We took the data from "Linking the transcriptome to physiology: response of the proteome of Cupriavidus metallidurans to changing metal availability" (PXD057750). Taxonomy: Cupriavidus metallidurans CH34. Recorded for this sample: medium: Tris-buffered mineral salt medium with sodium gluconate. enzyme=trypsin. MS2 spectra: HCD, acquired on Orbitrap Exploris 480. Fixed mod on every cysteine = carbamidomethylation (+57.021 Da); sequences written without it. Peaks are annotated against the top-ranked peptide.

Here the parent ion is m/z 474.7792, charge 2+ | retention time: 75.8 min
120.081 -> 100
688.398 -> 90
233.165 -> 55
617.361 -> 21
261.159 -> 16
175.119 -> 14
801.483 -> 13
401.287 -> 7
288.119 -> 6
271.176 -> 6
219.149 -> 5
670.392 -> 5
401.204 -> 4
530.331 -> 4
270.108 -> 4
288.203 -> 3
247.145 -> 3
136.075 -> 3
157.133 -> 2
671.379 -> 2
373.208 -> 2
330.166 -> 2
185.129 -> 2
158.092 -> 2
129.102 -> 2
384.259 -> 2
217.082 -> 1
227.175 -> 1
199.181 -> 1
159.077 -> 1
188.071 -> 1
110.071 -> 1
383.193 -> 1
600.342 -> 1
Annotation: y1+ 175.119 | y2+ 288.203 | y3+ 401.287 | y4+ 530.331 | y5+ 617.361 | y6+ 688.398 | y7+ 801.483 | b2+ 261.159 | y1-NH3+ 158.092 | y2-NH3+ 271.176 | y3-NH3+ 384.259 | y6-H2O+ 670.392 | a2+ 233.165 | LA-CO internal 157.133 | AS internal 159.077 | LA internal 185.129 | II-CO internal 199.181 | SE internal 217.082 | II internal 227.175 | ASE-H2O internal 270.108 | ASE internal 288.119 | SEI internal 330.166 | LASE internal 401.204 | imm. F 120.081
Matches:
#1 FLASEIIR: 99%
Mods: none | Theoretical neutral mass: 947.5440 Da | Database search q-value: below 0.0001 | Protein: GTPase Era (era, Q1LKN2) | Protein positions: 207-214 | Organism: Cupriavidus metallidurans